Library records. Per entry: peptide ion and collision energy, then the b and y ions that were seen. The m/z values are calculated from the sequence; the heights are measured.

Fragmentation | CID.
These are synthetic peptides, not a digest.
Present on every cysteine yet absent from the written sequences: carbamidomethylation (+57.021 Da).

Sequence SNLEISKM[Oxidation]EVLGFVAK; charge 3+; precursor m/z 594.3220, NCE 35
574.287 100 b10++
634.392 76 y6+
521.308 73 y5+
790.442 42 y14++
630.829 39 b11++
669.378 30 y12++
733.461 28 y7+
524.753 26 b9++
733.900 18 y13++
612.836 14 y11++
557.293 10 b5+
569.320 10 y10++
505.273 9 y9++
659.340 9 b12++
782.408 9 b14++
464.287 8 y4+
817.927 8 b15++
732.874 7 b13++
772.420 7 b7+
862.503 7 y8+
444.209 6 b4+
1048.498 6 b9+
202.082 5 b2+
315.166 5 b3+
1147.566 5 b10+
317.218 4 y3+
460.231 4 b8++
644.325 4 b6+
847.463 4 y15++
218.150 3 y2+
367.234 3 y7++
261.158 2 y5++
386.714 2 b7++
431.755 2 y8++
919.455 1 b8+

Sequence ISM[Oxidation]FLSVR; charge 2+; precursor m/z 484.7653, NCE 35
384.707 100 y6++
621.372 93 y5+
361.219 85 y3+
768.407 76 y6+
428.223 62 y7++
855.439 51 y7+
474.303 40 y4+
608.311 30 b5+
201.123 19 b2+
495.227 14 b4+
274.187 13 y2+
348.159 10 b3+
175.119 9 y1+
695.343 4 b6+
794.412 4 b7+
311.190 1 y5++

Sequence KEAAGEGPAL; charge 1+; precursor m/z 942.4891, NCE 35
586.283 100 b6+
811.394 67 b9+
643.305 31 b7+
543.277 17 y6+
685.352 14 y8+
357.213 12 y4+
614.314 12 y7+
457.241 8 b5+
740.357 7 b8+
814.394 6 y9+
300.192 5 y3+
400.219 5 b4+
329.182 4 b3+
486.256 2 y5+

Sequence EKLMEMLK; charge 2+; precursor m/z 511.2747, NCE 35
502.269 100 b4+
764.404 7 y6+
446.753 3 y7++
651.320 3 y5+
391.237 2 y3+
520.280 2 y4+

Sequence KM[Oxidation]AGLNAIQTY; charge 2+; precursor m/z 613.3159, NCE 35
522.779 100 b10++
815.444 82 b8+
943.503 79 b9+
283.129 44 y2+
411.187 29 y3+
702.360 22 b7+
517.280 18 b5+
631.323 13 b6+
472.255 8 b9++
524.271 8 y4+
709.352 8 y6+
182.081 5 y1+
1044.551 5 b10+
408.226 4 b8++
879.457 4 y8+
950.494 3 y9+
276.138 2 b2+
347.175 2 b3+
351.684 2 b7++
404.196 1 b4+

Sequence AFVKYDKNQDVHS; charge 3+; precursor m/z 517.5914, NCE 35
666.831 100 y11++
605.299 52 b10++
617.297 49 y10++
723.362 37 b12++
342.177 30 y3+
553.249 29 y9++
483.756 28 b8++
219.113 24 b2+
654.833 15 b11++
724.366 15 b6+
457.204 12 y4+
609.340 12 b5+
471.717 11 y8++
699.306 10 y6+
243.109 9 y2+
585.263 9 y5+
852.461 9 b7+
318.181 8 b3+
414.204 8 y7++
740.365 8 y12++
446.276 7 b4+
362.687 6 b6++
350.156 5 y6++
547.785 5 b9++
426.734 4 b7++
1105.491 3 y9+
229.106 2 y4++
827.401 2 y7+
223.642 1 b4++
305.173 1 b5++

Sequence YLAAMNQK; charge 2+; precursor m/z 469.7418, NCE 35
662.329 100 y6+
277.155 34 b2+
591.292 17 y5+
520.255 10 y4+
348.192 9 b3+
389.214 5 y3+
419.229 5 b4+
550.269 3 b5+
775.413 3 y7+
664.312 2 b6+
331.668 1 y6++

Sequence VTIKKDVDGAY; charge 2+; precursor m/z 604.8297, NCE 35
514.293 100 b10++
555.295 81 y10++
504.772 71 y9++
899.520 56 b8+
767.357 54 y7+
895.452 54 y8+
450.263 44 b8++
784.493 40 b7+
1008.536 38 y9+
182.081 19 y1+
201.123 19 b2+
1027.578 19 b10+
685.424 17 b6+
956.541 12 b9+
310.140 10 y3+
524.235 10 y5+
570.397 10 b5+
253.118 8 y2+
442.302 8 b4+
343.216 6 b6++
425.167 6 y4+
478.774 6 b9++
392.750 4 b7++
639.262 4 y6+
448.230 2 y8++
1109.584 2 y10+

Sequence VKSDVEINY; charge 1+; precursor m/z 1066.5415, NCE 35
771.425 100 b7+
885.468 62 b8+
658.341 31 b6+
529.298 16 b5+
430.230 9 b4+
967.473 4 y8+
409.208 3 y3+
637.319 3 y5+
839.378 2 y7+

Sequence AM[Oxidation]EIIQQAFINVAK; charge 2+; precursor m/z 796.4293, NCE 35
1018.568 100 y9+
1131.652 87 y10+
1161.597 62 b10+
431.261 58 y4+
691.414 57 y6+
890.509 55 y8+
762.451 53 y7+
461.206 41 b4+
1374.709 41 b12+
574.291 32 b5+
544.345 31 y5+
901.445 30 b8+
1048.513 25 b9+
702.349 24 b6+
830.408 23 b7+
1373.779 21 y12+
1244.736 19 y11+
348.122 16 b3+
1445.746 13 b13+
1275.640 11 b11+
317.218 9 y3+
687.393 8 y12++
760.911 5 y13++
509.788 1 y9++

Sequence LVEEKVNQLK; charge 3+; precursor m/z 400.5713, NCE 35
494.277 100 y8++
213.160 12 b2+
543.811 12 y9++
429.756 4 y7++

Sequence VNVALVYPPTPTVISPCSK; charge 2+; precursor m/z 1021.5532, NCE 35
1283.666 100 y12+
1446.730 28 y13+
759.440 22 b7+
596.377 8 b6+
497.308 5 b5+
1186.614 5 y11+
578.260 4 y5+
988.513 4 y9+
1545.798 4 y14+
491.228 3 y4+
1464.846 3 b14+
1551.878 3 b15+
642.337 2 y12++
691.344 2 y6+
723.869 2 y13++
856.493 1 b8+
1351.762 1 b13+

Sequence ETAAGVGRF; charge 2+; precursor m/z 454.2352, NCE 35
379.209 100 y3+
535.299 52 y5+
478.277 13 y4+
606.336 13 y6+
677.373 11 y7+
371.696 8 b8++
166.086 7 y1+
373.172 6 b4+
742.384 6 b8+
529.262 5 b6+
339.190 4 y7++
231.098 3 b2+
322.187 3 y2+
430.193 3 b5+
302.135 2 b3+
303.672 2 y6++
389.714 1 y8++